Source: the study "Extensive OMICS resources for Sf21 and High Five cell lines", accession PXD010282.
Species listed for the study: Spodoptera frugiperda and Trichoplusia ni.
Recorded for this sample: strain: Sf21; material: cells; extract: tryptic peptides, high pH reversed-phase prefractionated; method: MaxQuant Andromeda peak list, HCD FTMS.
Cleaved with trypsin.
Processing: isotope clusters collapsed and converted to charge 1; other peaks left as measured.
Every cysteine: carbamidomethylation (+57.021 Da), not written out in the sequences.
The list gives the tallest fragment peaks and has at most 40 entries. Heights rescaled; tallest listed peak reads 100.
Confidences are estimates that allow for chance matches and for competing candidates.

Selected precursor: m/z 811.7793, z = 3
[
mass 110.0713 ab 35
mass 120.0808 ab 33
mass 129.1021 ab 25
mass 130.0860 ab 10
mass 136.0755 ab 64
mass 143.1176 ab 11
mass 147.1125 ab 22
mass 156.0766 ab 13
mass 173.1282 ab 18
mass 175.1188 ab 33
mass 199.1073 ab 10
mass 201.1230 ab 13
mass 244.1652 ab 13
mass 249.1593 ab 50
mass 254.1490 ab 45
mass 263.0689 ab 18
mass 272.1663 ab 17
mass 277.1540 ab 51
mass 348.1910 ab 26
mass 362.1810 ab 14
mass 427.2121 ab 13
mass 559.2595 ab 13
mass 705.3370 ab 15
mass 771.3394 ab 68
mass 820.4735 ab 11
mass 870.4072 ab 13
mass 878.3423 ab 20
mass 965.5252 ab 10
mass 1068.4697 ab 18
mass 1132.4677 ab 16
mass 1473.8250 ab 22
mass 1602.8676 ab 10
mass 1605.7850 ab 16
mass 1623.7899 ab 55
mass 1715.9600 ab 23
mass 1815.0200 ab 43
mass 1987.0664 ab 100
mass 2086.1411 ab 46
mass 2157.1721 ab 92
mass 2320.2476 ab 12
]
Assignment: IYAVGDVLEGRPELTPVAIHAGR, near certain
Modifications: none
Elemental formula: C109H177N31O32
Theoretical neutral mass: 2432.3176 Da
Precursor error: -0.6 ppm
Intensity explained: 56%
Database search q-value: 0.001
Precursor neutral mass: 2432.316 Da
Annotation: 175.1188: y(1); 820.4735: y(8); 1473.8250: y(14); 1602.8676: y(15); 1715.9600: y(16); 1815.0200: y(17); 965.5252: y(18)^2; 1987.0664: y(19); 2086.1411: y(20); 2157.1721: y(21); 2320.2476: y(22); 277.1540: b(2); 348.1910: b(3); 249.1593: a(2); 199.1073: int TP; 110.0713: immonium H; 136.0755: immonium Y